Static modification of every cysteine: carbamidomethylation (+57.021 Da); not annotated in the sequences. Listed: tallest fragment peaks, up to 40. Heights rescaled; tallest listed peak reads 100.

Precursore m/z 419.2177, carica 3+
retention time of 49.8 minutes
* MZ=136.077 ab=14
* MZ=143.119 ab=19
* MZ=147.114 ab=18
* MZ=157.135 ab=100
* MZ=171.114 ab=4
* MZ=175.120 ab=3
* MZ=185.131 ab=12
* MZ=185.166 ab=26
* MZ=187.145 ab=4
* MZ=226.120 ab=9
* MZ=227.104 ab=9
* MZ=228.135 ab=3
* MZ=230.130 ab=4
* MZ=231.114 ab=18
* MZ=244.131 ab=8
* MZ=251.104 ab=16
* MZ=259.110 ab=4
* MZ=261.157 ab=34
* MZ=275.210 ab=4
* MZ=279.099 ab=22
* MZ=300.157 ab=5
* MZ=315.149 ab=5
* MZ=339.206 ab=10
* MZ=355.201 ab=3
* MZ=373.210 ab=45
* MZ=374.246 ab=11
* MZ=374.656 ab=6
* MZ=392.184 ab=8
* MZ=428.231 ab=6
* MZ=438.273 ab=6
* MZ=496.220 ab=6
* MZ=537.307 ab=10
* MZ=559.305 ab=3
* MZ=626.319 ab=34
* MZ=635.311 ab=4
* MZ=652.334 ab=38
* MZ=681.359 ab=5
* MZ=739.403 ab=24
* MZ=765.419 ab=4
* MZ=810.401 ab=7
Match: QFGLENEYKK
Posterior probability: 0.90
Modifications: none; Calculated monoisotopic mass: 1254.6245 Da; Mass error: +5.4 ppm; Intensity explained: 12%; Bonds covered: 5 of 9; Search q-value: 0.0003; From protein: Prostamide/prostaglandin F synthase (A0A8R2HLT8); Species: Bombyx mori; Neutral mass: 1254.631 Da
Matched peaks: y1 +K (147.114); y2 +K (275.210); y3 +Y (438.273); y5 +NE (681.359); y6 +E (810.401); b2-NH3 (259.110); b3-H2O (315.149); b4-H2O (428.231); imm(Y) (136.077)

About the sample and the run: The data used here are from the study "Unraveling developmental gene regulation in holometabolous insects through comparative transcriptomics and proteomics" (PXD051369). Species of origin: Bombyx mori. Sample conditions: material: whole animal; time: egg, freshly laid (white); stage: egg. Digested with trypsin. Setup: Orbitrap Exploris 480, HCD.